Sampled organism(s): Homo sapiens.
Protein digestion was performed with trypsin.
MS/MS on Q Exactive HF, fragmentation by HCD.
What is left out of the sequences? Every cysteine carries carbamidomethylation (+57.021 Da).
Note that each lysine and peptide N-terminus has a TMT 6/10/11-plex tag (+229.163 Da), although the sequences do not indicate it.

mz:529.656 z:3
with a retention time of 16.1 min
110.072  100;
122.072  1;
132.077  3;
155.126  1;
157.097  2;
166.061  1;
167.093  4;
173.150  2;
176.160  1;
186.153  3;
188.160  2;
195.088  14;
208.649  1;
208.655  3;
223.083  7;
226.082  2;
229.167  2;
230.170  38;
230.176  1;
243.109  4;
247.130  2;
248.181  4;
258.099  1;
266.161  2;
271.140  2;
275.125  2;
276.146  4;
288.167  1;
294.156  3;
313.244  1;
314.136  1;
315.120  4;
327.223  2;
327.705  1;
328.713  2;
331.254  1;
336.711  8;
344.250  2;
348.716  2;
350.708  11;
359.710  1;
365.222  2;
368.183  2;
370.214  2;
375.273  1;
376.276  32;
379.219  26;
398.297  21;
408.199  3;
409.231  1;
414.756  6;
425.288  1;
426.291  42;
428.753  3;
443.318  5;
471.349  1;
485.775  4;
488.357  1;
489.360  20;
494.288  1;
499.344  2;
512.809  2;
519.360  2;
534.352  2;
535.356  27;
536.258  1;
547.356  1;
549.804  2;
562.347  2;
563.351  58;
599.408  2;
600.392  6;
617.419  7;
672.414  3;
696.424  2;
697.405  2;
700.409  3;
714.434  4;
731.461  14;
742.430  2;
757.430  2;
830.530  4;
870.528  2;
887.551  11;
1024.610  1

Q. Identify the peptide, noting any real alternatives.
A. PVHHGVNQLK
Est. probability: 99%

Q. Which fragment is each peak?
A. {"H immonium": 110.072, "int GV": 157.097, "int HG-CO": 167.093, "int HG": 195.088, "intact tag": 230.170, "int NQ": 243.109, "int HH-CO": 247.130, "int GVN": 271.140, "int HH": 275.125, "int HGV": 294.156, "b1+": 327.223, "b4++": 350.708, "b5-H2O++": 370.214, "y1+": 376.276, "b5++": 379.219, "a2+": 398.297, "int HGVN": 408.199, "b2+": 426.291, "b6++": 428.753, "y2-H2O+": 471.349, "b7++": 485.775, "y2+": 489.360, "y7++": 512.809, "a3+": 535.356, "b8++": 549.804, "b3+": 563.351, "y3-H2O+": 599.408, "y3-NH3+": 600.392, "y3+": 617.419, "a4+": 672.414, "b4+": 700.409, "y4-NH3+": 714.434, "y4+": 731.461, "b5+": 757.430, "y5+": 830.530, "y6-NH3+": 870.528, "y6+": 887.551, "y7+": 1024.610}

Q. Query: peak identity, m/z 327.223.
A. You are looking at b1+ at m/z 327.223, which corresponds to the first residue (P), charge 1+.

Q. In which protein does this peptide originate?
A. Large ribosomal subunit protein eL15 (RPL15, P61313), residues 84 to 93.

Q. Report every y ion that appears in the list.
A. y1, y2, y3, y4, y5, y6 and y7.

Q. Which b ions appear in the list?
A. b1, b2, b3, b4, b5, b6, b7 and b8.